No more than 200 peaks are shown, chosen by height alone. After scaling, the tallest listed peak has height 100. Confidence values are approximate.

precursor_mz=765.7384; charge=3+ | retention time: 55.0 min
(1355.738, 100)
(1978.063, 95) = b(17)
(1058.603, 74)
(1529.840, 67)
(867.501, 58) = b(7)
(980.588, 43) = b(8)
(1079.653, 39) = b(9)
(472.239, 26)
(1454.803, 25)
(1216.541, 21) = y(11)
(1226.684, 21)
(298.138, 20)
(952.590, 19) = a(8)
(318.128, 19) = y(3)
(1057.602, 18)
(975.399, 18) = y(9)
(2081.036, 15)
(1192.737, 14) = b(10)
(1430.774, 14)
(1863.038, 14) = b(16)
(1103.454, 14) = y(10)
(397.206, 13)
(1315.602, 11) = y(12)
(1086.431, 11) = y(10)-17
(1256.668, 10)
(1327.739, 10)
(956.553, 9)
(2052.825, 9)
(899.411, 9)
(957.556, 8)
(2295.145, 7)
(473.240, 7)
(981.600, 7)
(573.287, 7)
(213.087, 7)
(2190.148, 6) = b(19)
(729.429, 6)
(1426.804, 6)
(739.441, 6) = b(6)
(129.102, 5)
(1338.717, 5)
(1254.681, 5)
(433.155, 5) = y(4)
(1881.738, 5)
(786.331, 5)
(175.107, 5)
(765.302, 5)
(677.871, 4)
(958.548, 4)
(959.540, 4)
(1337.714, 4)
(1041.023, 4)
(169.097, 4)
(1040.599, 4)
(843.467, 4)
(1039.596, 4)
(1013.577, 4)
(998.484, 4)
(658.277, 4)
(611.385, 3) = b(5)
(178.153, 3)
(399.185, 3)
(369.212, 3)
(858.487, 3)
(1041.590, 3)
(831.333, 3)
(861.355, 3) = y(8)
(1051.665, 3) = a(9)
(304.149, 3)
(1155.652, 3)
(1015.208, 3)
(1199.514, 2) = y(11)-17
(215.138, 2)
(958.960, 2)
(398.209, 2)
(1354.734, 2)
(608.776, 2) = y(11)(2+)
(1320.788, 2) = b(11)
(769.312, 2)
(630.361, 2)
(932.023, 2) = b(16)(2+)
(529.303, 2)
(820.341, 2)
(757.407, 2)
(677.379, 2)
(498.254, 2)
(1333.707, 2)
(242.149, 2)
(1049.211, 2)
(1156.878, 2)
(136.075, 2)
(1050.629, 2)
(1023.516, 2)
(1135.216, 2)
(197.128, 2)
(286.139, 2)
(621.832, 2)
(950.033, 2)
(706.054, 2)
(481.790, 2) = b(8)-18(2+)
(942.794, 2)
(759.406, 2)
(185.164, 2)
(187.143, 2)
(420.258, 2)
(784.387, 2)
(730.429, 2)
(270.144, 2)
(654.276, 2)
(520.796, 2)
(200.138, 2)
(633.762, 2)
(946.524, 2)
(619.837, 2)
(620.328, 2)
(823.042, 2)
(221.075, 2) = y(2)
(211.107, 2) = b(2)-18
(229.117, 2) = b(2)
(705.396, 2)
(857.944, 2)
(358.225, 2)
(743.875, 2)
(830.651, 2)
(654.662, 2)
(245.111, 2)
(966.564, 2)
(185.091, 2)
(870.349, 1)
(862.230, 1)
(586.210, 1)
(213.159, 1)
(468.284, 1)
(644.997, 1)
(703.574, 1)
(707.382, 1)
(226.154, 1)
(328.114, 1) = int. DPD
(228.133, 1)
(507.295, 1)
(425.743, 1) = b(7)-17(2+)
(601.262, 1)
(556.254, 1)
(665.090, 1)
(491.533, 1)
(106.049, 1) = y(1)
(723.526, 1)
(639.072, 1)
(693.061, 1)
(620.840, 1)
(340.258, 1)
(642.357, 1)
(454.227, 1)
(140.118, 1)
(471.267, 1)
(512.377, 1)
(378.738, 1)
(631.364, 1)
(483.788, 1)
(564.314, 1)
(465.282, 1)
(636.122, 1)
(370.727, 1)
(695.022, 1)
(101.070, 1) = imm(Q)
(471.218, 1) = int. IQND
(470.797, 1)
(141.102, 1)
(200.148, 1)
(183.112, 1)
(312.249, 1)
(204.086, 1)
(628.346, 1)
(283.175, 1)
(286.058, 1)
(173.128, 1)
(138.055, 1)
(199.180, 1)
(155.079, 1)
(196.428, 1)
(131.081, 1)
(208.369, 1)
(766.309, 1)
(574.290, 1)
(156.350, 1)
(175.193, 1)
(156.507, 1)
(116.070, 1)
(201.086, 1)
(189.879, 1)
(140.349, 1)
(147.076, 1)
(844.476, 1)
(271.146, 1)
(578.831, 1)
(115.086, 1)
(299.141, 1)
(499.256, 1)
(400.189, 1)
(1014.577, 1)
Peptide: LDRIIQQIVIQNDKGQDPDS - 99%
Modified residues: none; Theoretical neutral mass: 2294.1866 Da; Mass error: +2.9 ppm; Protein match: Disheveled-associated activator of morphogenesis 1 (DAAM1, A0A3Q1MPI7); Position in protein: 441-460; Neutral mass: 2294.193 Da; Residues the ladder does not order: L1-D2, R3-I5, D13-Q16

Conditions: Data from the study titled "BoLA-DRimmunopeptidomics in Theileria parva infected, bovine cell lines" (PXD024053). Sample species: Bos taurus. Immunopeptidomics of Theileria parva-infected bovine lymphocyte cell lines with defined BoLA genotypes, to identify parasite peptides presented by BoLA-I and BoLA-DR as candidate T-cell antigens. These runs hold BoLA-DR (ILA-21) eluted peptides from individual cell lines, split into pooled odd and even HPLC fractions. These peptides were analyzed without prior protease digestion.